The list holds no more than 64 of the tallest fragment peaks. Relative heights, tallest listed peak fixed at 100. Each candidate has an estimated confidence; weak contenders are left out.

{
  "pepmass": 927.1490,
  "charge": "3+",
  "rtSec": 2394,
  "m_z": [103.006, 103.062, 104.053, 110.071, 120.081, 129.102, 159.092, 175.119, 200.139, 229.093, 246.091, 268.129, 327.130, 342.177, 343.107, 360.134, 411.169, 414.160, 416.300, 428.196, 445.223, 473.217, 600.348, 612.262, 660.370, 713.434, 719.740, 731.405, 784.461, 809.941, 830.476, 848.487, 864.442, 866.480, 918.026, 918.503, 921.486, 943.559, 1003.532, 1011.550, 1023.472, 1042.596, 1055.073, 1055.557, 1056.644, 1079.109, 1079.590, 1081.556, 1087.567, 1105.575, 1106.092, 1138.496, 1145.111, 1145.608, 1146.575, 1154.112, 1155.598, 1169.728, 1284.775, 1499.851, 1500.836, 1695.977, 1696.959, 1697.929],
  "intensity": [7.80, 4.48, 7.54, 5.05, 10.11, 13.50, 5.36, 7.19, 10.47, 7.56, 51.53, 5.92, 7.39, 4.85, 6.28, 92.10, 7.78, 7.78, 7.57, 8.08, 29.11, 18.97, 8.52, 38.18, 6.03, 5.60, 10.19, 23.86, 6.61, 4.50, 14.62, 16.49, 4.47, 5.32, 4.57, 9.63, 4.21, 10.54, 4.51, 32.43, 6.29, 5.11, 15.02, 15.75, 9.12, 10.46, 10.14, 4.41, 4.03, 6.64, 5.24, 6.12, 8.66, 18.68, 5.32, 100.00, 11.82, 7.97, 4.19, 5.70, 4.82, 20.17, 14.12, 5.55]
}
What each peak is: 104.053 (Imm-M), 129.102 (y(1)-H2O+), 200.139 (y(3)-NH3++), 229.093 (internal NN), 246.091 (b(2)+), 327.130 (internal PND), 342.177 (internal NNI), 343.107 (b(3)-NH3+), 360.134 (b(3)+), 414.160 (internal SPND), 416.300 (y(3)+), 445.223 (a(4)+), 473.217 (b(4)+), 612.262 (internal PTSPND), 660.370 (y(5)+), 731.405 (y(6)+), 830.476 (y(7)+), 848.487 (y(15)++), 921.486 (precursor-NH3+++), 943.559 (y(8)+), 1011.550 (y(18)++), 1055.073 (y(19)++), 1056.644 (y(9)+), 1105.575 (y(20)++), 1145.111 (y(21)-H2O++), 1145.608 (y(21)-NH3++), 1154.112 (y(21)++), 1169.728 (y(10)+), 1284.775 (y(11)+), 1499.851 (y(13)+), 1695.977 (y(15)+)
Matches:
  MNNIPTSPNDPVNTDILLVAEDRIK: high
Modified residues: none; Precursor error: +1.1 ppm; Bonds covered: 16 of 24; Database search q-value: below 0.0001; Observed mass: 2778.425 Da; Order not shown by the fragments: M1-N2, P8-D10, P11-V12, N13-T14, E21-D22, R23-K25

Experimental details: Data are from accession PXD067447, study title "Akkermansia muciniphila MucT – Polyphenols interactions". This sample is of Akkermansia muciniphila ATCC BAA-835 origin. Sample conditions: strain: MucT (ATCC BAA-835); material: cells; medium: basal medium; treatment: vehicle control; time: 12 h. Digestion protease: trypsin. Spectra were acquired by HCD fragmentation; the instrument was Orbitrap Exploris 480.